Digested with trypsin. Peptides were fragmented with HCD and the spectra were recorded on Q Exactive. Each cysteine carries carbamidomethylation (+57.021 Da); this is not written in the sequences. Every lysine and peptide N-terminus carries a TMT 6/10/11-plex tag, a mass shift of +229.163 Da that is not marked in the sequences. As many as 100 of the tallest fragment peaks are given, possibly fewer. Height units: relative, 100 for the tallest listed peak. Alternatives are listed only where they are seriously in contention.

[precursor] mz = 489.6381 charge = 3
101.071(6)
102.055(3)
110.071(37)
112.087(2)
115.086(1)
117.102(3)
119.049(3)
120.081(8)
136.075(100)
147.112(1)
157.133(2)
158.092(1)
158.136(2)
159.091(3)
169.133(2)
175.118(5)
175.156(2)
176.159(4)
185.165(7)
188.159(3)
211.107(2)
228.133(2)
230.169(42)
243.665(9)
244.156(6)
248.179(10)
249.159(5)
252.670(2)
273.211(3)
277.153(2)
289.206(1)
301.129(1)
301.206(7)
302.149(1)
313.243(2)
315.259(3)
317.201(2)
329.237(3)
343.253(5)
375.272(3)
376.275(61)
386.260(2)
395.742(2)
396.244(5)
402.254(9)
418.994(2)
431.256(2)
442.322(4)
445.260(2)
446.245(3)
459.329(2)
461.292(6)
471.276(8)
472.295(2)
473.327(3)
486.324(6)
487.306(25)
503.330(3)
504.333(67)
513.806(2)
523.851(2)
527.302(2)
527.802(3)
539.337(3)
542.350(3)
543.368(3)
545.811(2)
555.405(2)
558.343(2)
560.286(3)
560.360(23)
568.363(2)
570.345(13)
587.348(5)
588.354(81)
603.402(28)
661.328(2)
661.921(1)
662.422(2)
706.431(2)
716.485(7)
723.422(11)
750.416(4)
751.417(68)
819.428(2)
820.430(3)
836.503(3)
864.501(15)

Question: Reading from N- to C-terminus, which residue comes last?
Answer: Lysine, K.

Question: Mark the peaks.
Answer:
y1: 376.275
y2: 504.333
y2++: 252.670
y3: 603.402
y4: 716.485
b1: 301.206
b2: 402.254
b4: 588.354
b5: 751.417
b6: 864.501
y2-H2O: 486.324
y2-NH3: 487.306
y2-NH3++: 244.156
b3-H2O: 471.276
b4-H2O: 570.345
a1: 273.211
a3: 461.292
a4: 560.360
a5: 723.422
a6: 836.503
int. VQ: 228.133
int. YL-CO: 249.159
int. YL: 277.153
Imm-Q: 101.071
Imm-Y: 136.075
intact tag: 230.169

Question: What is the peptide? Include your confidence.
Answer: ATSVYLVQK
Assignment confidence: secure

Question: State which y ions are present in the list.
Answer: y1, y2, y3 and y4.